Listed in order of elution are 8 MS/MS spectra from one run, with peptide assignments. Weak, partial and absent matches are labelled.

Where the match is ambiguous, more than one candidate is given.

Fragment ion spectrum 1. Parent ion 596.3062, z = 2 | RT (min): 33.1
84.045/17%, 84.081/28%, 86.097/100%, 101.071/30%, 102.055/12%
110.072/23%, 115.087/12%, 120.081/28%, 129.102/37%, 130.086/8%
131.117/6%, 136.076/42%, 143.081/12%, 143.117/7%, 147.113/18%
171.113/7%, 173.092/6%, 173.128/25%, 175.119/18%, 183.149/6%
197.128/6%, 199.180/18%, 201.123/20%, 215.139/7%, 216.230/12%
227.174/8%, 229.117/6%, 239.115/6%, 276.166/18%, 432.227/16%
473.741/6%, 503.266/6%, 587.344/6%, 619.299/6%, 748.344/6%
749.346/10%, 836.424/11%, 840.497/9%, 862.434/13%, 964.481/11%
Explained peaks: 84.045 is imm. E-H2O, 86.097 is imm. L/I, 101.071 is imm. Q, 102.055 is imm. E, 173.128 is a_2, 175.119 is y_1, 201.123 is b_2, 276.166 is y_2, 619.299 is y_5, 748.344 is y_6, 749.346 is y_6 isotope
Leading candidate: SLQLELDDTR at M+2, probability 0.65

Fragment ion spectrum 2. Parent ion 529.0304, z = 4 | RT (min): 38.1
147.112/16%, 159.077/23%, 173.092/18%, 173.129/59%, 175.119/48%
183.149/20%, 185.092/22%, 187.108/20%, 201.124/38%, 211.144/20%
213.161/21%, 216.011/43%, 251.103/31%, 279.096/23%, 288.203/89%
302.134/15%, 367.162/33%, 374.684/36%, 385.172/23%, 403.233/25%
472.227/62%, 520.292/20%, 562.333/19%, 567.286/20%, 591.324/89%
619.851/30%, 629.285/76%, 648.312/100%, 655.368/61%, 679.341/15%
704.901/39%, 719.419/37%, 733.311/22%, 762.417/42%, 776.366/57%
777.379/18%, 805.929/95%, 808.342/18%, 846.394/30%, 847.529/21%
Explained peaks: 175.119 is y_1, 302.134 is b_3, 385.172 is b_4-H2O, 562.333 is y_9++, 591.324 is y_5, 619.851 is y_10++, 655.368 is y_11++, 704.901 is y_12++, 719.419 is y_6, 762.417 is y_13++, 805.929 is y_14++
Leading candidate: ETATVSDVADYLKKPGVYR at M+1, probability 0.99

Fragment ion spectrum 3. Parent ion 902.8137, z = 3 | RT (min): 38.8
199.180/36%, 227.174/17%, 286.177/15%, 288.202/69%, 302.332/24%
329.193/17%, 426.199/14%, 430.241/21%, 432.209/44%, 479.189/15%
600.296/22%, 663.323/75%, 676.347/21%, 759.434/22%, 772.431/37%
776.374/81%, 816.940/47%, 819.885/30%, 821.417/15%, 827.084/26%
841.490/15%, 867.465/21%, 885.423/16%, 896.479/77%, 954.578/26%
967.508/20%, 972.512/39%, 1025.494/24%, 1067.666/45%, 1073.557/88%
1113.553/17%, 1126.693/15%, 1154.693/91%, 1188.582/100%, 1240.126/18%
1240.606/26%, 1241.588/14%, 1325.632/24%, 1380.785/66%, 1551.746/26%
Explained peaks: 199.180 is a_2, 227.174 is b_2, 329.193 is y_3, 430.241 is y_4, 479.189 is PEHD internal, 663.323 is y_12++, 759.434 is b_13++, 772.431 is y_7, 776.374 is y_14++, 816.940 is b_14++, 819.885 is y_15++, 841.490 is b_7, 867.465 is b_15++, 896.479 is prec-H2O+++, 954.578 is b_8, 967.508 is b_17++, 972.512 is y_9, 1067.666 is b_9, 1073.557 is y_10, 1113.553 is y_20++, 1126.693 is a_10, 1154.693 is b_10, 1188.582 is y_11, 1240.126 is y_22++, 1325.632 is y_12, 1380.785 is b_12, 1551.746 is y_14
Leading candidate: IIPRPTYLLSPEHDTAETQITGPR at M+1, probability 0.99

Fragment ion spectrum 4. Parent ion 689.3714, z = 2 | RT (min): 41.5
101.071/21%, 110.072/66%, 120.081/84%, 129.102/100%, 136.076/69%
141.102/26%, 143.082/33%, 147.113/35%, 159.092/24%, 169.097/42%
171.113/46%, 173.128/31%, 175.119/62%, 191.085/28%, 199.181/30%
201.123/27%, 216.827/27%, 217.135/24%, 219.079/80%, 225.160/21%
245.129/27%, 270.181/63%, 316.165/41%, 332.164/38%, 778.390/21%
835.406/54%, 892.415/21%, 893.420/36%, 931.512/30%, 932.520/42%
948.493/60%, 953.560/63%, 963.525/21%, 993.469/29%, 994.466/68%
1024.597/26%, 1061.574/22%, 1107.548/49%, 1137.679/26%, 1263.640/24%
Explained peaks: 101.071 is imm. Q, 120.081 is imm. F, 141.102 is a_2, 169.097 is b_2, 175.119 is y_1, 316.165 is b_3, 835.406 is y_7, 948.493 is y_8, 1061.574 is y_9
Leading candidate: APFILSC(+57.02)TALQR at M+1, probability 0.90

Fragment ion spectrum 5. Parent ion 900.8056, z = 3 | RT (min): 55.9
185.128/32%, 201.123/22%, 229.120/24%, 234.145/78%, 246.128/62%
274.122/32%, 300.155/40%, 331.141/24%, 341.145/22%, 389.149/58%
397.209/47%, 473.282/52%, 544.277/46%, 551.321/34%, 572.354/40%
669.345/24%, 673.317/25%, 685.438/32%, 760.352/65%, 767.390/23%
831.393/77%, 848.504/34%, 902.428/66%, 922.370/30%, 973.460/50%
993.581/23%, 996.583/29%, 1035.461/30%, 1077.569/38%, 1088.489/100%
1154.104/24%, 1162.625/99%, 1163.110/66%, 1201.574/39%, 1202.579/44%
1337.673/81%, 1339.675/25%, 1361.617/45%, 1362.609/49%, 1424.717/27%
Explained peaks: 473.282 is y_4, 572.354 is y_5, 669.345 is y_11++, 685.438 is y_6, 848.504 is y_7, 996.583 is b_10, 1077.569 is y_9, 1337.673 is y_11, 1424.717 is y_12
Leading candidate: KIPGITASEVMFSPYNDYLVALNR at M+2, probability 0.90

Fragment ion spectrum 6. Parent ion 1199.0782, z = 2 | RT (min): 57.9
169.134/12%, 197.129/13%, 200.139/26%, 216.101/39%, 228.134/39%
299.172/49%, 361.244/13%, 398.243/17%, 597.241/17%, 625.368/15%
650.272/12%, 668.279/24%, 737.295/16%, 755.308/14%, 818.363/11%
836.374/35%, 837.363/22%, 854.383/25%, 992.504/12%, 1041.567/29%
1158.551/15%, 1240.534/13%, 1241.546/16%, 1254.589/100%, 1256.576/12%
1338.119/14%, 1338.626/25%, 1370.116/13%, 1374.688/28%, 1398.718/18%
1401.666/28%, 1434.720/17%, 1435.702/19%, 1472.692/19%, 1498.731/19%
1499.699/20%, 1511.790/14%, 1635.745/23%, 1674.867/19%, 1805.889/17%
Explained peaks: 1254.589 is y_11, 1401.666 is y_12, 1472.692 is y_13, 1635.745 is y_14, 1805.889 is y_16
Leading candidate: DTIFNGIYAFPGPC(+57.02)GTYFVTR at M+1, probability 0.75

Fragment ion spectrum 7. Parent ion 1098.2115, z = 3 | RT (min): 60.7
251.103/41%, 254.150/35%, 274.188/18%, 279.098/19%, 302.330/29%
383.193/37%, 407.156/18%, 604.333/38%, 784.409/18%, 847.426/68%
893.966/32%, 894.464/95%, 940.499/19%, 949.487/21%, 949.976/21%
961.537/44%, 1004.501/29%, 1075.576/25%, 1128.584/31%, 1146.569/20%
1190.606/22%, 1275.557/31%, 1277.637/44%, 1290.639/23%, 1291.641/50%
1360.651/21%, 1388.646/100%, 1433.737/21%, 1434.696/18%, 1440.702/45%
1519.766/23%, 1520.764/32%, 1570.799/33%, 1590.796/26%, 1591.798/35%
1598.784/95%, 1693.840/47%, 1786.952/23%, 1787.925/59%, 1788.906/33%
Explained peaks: 251.103 is YS internal, 254.150 is PGV internal, 604.333 is y_5, 847.426 is y_15++, 961.537 is y_8, 1075.576 is y_9, 1190.606 is y_10, 1275.557 is b_10, 1277.637 is y_11, 1360.651 is a_11, 1388.646 is b_11, 1440.702 is y_12, 1520.764 is y_26-NH3++, 1570.799 is a_13, 1598.784 is b_13, 1693.840 is y_15, 1788.906 is y_16-H2O
Leading candidate: AYWEDDRPELLPLPGVYSDNPFITDLQK at M+1, probability 0.90

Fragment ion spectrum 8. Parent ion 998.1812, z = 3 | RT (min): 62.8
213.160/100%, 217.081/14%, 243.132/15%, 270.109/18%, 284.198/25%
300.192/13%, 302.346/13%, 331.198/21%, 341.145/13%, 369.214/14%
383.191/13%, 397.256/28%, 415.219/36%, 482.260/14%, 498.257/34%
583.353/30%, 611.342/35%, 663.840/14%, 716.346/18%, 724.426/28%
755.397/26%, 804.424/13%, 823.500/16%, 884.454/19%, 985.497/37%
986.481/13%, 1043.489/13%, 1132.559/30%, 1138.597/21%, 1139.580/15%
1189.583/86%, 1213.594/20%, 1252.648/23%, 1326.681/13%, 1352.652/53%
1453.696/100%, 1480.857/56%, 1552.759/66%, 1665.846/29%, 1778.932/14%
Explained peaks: 213.160 is b_2, 217.081 is SE internal, 243.132 is LE internal, 284.198 is b_3, 369.214 is PSAL internal, 397.256 is y_3, 482.260 is b_5-H2O, 498.257 is PSALE internal, 583.353 is y_5, 611.342 is PSALEL internal, 716.346 is b_7, 755.397 is y_7, 884.454 is y_8, 985.497 is y_9, 1132.559 is y_10, 1138.597 is y_21++, 1189.583 is y_11, 1213.594 is b_12, 1326.681 is b_13, 1352.652 is y_12, 1453.696 is y_13, 1552.759 is y_14, 1665.846 is y_15, 1778.932 is y_16
Leading candidate: LVASESEPSALELLVTYGFTEGDSVHIK at M+1, probability 0.99

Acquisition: Origin (species): Giardia duodenalis assemblage B. Recorded for this sample: strain: WBC6; material: trophozoites; genotype: wild type (untransfected); medium: modified TYI-S-33. Proteolysis was carried out with trypsin. Instrument: Q Exactive HF; fragmentation: HCD.